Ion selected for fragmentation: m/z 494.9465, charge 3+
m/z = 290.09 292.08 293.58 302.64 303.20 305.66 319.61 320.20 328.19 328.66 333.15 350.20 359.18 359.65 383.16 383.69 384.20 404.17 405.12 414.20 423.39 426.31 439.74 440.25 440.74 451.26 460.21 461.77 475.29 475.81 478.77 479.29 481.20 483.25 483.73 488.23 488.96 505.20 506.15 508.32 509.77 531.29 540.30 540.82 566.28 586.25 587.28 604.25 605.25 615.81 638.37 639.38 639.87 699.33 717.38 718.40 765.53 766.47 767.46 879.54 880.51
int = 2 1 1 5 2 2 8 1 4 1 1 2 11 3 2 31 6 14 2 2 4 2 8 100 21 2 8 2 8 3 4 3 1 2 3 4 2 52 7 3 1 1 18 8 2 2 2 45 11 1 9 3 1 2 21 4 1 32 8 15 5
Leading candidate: (tmtpro)-LGYQIVTNDR - very strong
Formula: C59[13C]7H108N16[15N]2O20 | Share of listed intensity explained: 77% | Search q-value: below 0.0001 | Protein: Alkaline phosphatase (KY5_4199c, A0A291QCJ4) | Precursor neutral mass: 1481.818 Da | Residues the ladder does not order: L1-G2, D9-R10
Fragment matches: 290.09 [y2] | 302.64 [y5²⁺] | 359.18 [y6²⁺] | 383.69 [b4²⁺] | 404.17 [y3] | 405.12 [y3 isotope] | 423.39 [y7²⁺] | 440.25 [b5²⁺] | 475.29 [b2] | 488.23 [y4-NH3] | 505.20 [y4] | 506.15 [y4 isotope] | 540.30 [b7²⁺] | 604.25 [y5] | 605.25 [y5 isotope] | 638.37 [b3] | 639.38 [b3 isotope] | 699.33 [y6-H2O] | 717.38 [y6] | 718.40 [y6 isotope] | 766.47 [b4] | 767.46 [b4 isotope] | 879.54 [b5] | 880.51 [b5 isotope]

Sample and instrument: The biological material was derived from Streptomyces formicae. Sample conditions: material: whole-cell biomass; medium: SFM agar; time: 5 days growth. Digest: trypsin. Recorded with CID fragmentation (instrument: Orbitrap Eclipse). Fragment m/z values are accurate only to about 0.5.